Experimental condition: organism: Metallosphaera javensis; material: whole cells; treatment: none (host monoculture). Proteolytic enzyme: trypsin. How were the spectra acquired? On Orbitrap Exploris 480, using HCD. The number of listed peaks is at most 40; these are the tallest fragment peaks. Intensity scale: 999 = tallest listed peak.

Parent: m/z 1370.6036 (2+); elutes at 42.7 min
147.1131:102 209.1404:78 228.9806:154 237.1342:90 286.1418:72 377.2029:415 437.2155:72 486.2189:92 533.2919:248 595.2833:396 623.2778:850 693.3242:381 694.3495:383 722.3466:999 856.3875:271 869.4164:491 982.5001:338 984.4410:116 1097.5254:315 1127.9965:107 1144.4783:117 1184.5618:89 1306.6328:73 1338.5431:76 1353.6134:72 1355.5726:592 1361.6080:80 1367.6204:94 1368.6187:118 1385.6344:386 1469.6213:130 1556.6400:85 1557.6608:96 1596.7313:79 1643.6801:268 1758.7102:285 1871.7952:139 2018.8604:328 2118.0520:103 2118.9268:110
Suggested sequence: GEVEAHVFIDSSNPNC[+57.0215]QYC[+57.0215]GVTEK - confident, 99%
Elemental formula: C115H174N32O42S2
Precursor error: +0.8 ppm
Bond coverage: 17 of 23
Residues whose order the peaks leave open: G1-V3, E4-A5, P14-N15, G20-V21, T22-E23
Identified fragments:
147.11 → y1
209.14 → internal-HV-28
237.13 → internal-HV
286.14 → b3
377.20 → y3
437.22 → internal-VEAH
486.22 → b5
533.29 → y5
595.28 → a6
623.28 → b6
693.32 → y6
694.35 → a7
722.35 → b7
856.39 → y7
869.42 → b8
982.50 → b9
984.44 → y8
1097.53 → b10
1128.00 → y19^2+
1144.48 → y9
1184.56 → b11
1338.54 → y11-17
1355.57 → y11
1361.61 → parent-18^2+
1367.62 → b13-18
1368.62 → b13-17
1385.63 → b13
1469.62 → y12
1556.64 → y13
1596.73 → b15
1643.68 → y14
1758.71 → y15
1871.80 → y16
2018.86 → y17